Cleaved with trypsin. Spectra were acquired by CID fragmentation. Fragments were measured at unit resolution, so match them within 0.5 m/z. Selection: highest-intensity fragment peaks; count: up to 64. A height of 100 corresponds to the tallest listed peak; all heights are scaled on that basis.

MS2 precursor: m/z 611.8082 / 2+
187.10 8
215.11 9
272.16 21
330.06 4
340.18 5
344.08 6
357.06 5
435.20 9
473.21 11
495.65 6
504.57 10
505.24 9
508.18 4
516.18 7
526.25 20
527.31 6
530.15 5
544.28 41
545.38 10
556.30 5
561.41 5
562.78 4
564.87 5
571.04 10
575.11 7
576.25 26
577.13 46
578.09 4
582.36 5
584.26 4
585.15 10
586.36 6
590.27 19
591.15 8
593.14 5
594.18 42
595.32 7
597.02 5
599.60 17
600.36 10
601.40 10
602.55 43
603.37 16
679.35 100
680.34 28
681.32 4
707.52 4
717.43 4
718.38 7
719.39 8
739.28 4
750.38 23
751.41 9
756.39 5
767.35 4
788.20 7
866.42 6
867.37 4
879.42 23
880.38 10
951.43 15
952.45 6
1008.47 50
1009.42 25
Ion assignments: 272.16 is y2 +PR; 435.20 is y3 +Y; 582.36 is y4 +F; 679.35 is y5 +P; 340.18 is y5^2; 750.38 is y6 +A; 879.42 is y7 +E; 1008.47 is y8 +E; 505.24 is y8^2; 561.41 is y9^2 +L; 215.11 is b2 +TL; 344.08 is b3 +E; 473.21 is b4 +E; 544.28 is b5 +A; 951.43 is b8 +PFY; 526.25 is b5-18; 187.10 is a2; 602.55 is precursor-18^2; 527.31 is b5-18 iso1; 545.38 is b5 iso1; 680.34 is y5 iso1; 751.41 is y6 iso1; 880.38 is y7 iso1; 952.45 is b8 iso1; 1009.42 is y8 iso1
Best hit: TLEEAPFYPR
How sure: confident, 99%
Alternatives: -
Modifications: none
Formula: C57H83N13O17
Precursor error: -0.9 ppm
Cleavages seen: 8 of 9
Observed mass: 1221.602 Da
Residues whose order the peaks leave open: P9-R10